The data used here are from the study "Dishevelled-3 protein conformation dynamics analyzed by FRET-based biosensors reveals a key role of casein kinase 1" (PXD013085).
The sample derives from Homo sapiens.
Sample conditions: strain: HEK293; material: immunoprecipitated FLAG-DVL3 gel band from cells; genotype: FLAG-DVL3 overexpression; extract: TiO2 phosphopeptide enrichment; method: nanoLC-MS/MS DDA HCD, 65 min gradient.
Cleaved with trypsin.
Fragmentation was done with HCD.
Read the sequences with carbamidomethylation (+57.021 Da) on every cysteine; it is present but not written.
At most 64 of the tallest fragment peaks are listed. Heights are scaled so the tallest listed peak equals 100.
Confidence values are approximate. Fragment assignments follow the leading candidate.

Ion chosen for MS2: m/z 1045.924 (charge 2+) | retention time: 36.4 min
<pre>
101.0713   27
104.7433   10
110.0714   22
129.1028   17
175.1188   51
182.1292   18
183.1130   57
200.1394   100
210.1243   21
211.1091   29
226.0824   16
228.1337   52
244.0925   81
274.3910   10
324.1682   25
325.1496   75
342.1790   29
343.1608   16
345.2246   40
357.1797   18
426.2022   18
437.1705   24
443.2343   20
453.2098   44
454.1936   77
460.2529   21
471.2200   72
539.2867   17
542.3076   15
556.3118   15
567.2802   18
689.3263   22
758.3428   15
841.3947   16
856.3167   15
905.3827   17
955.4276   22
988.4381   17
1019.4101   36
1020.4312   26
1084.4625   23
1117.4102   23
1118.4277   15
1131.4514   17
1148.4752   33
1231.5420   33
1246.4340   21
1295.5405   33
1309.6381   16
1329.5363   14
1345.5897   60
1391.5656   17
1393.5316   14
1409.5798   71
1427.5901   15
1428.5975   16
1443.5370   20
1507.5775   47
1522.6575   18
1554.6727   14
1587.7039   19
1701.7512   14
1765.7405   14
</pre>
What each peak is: y1+ +R 175.1188, y3+ +AV 345.2246, y4+ +D 460.2529, y6+ +ND 689.3263, y7+ +S[Phospho] 856.3167, y9+ +NM[Oxidation] 1117.4102, y10+ +E 1246.4340, y11+ +F 1393.5316, y12+ +N 1507.5775, b2+ +QV 228.1337, b3+ +N 342.1790, b4+ +E 471.2200, y7-H3PO4+ 758.3428, y8-H3PO4+ 905.3827, y9-H3PO4+ 1019.4101, y10-H3PO4+ 1148.4752, y11-H3PO4+ 1295.5405, y12-H3PO4+ 1409.5798, y13-H3PO4+ 1522.6575, y15-H3PO4+ 1765.7405, b2-H2O+ 210.1243, b2-NH3+ 211.1091, b3-H2O+ 324.1682, b3-NH3+ 325.1496, b4-H2O+ 453.2098, b4-NH3+ 454.1936, b5-NH3+ 567.2802, a1+ 101.0713, a2+ 200.1394, int(NE-H2O) 226.0824, int(NE) 244.0925, int(VNE) 343.1608, int(NEI) 357.1797
Sequence: QVNEINFENM[Oxidation]S[Phospho]NDDAVR
Est. probability: 99%
Alternative assignments: none
Formula: C81H128N25O36PS
Theoretical neutral mass: 2089.8412 Da
Explained intensity: 66%
Bond coverage: 12 of 16
Measured neutral mass: 2089.833 Da
Order not fixed by the main ion series: Q1-V2, N9-M10, N12-D13, A15-V16